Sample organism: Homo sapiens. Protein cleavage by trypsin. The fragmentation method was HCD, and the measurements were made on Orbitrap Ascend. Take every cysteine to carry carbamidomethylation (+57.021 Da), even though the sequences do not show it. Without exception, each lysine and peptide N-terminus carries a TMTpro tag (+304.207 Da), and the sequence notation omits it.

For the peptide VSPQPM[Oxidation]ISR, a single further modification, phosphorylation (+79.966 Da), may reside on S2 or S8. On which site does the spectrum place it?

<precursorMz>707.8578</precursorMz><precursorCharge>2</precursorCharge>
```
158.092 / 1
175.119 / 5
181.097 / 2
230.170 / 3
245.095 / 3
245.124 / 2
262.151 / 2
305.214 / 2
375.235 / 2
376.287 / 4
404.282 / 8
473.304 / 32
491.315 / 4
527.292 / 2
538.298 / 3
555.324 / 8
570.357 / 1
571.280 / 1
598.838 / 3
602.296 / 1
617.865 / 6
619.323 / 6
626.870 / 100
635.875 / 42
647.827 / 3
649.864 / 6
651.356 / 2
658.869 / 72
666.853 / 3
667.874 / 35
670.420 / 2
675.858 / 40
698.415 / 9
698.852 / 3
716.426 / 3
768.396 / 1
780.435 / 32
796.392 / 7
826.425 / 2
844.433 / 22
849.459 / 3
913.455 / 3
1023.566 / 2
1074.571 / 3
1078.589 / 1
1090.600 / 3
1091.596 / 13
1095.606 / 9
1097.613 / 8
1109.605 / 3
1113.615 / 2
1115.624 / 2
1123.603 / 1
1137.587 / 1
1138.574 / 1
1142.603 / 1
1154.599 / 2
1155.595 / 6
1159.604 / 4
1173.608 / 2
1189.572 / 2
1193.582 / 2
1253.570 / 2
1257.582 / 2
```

The observation of y5 at 619.323, b4 at 796.392 and y7 at 844.433 is consistent with S2 and inconsistent with S8. Modification site S2, peptide VS[Phospho]PQPM[Oxidation]ISR.

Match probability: 99%
Marked peaks: 158.092: y1-NH3, 175.119: y1, 245.124: y2-NH3, 262.151: y2, 305.214: intact tag, 375.235: y3, 376.287: a1, 404.282: b1, 473.304: b2-H3PO4, 555.324: y5-CH4SO, 570.357: b3-H3PO4, 571.280: b2, 602.296: y5-NH3, 619.323: y5, 658.869: parent-H3PO4(2+), 675.858: parent-CH4SO(2+), 698.415: b4-H3PO4, 698.852: parent-H2O(2+), 768.396: a4, 780.435: y7-CH4SO, 796.392: b4, 826.425: y7-H2O, 844.433: y7, 913.455: y8-H3PO4